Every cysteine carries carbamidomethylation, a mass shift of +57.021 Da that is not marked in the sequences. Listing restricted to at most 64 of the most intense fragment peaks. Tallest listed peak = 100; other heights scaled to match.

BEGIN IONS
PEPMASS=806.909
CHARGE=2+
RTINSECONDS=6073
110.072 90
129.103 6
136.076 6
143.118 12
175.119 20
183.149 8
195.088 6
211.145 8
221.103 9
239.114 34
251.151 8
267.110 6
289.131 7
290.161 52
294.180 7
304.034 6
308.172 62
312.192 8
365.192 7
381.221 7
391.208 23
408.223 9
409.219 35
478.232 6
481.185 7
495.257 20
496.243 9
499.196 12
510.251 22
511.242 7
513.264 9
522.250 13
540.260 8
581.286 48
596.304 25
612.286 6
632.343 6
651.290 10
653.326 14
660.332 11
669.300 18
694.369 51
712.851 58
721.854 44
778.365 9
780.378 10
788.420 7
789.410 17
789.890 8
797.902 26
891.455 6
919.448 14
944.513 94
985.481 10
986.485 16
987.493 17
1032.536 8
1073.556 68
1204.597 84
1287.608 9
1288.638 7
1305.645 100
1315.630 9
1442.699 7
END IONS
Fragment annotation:
y1+ +R 175.119
y4+ +GFM 510.251
y5+ +A 581.286
y6+ +I 694.369
y8+ +HL 944.513
y9+ +E 1073.556
y10+ +M 1204.597
y11+ +T 1305.645
y11++ 653.326
y12+ +H 1442.699
y12++ 721.854
b3+ +GIH 308.172
b4+ +T 409.219
b5+ +M 540.260
b6+ +E 669.300
b8+ +HL 919.448
b9+ +I 1032.536
y2-NH3+ 289.131
y12-H2O++ 712.851
b3-H2O+ 290.161
b4-H2O+ 391.208
b5-H2O+ 522.250
b6-H2O+ 651.290
a2+ 143.118
a8+ 891.455
parent-H2O++ 797.902
int HT-H2O 221.103
int HT 239.114
int IH 251.151
int EH 267.110
int HTME 499.196
imm H 110.072
Candidate: GIHTMEHLIAGFMR - very strong, 99%
Modifications: none; Formula: C71H113N21O18S2; Share of listed intensity explained: 78%; Bond coverage: 9 of 13; Protein match: S-ribosylhomocysteine lyase (ygaG, A0AAI8QHG8); Position in protein: 52-65; Taxon: Helicobacter cinaedi; Neutral mass: 1611.803 Da

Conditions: In terms of species, the sample is from Helicobacter cinaedi CCUG 18818 = ATCC BAA-847. The sample: strain: ATCC BAA-847. enzyme=trypsin. These spectra were measured on Q Exactive HF.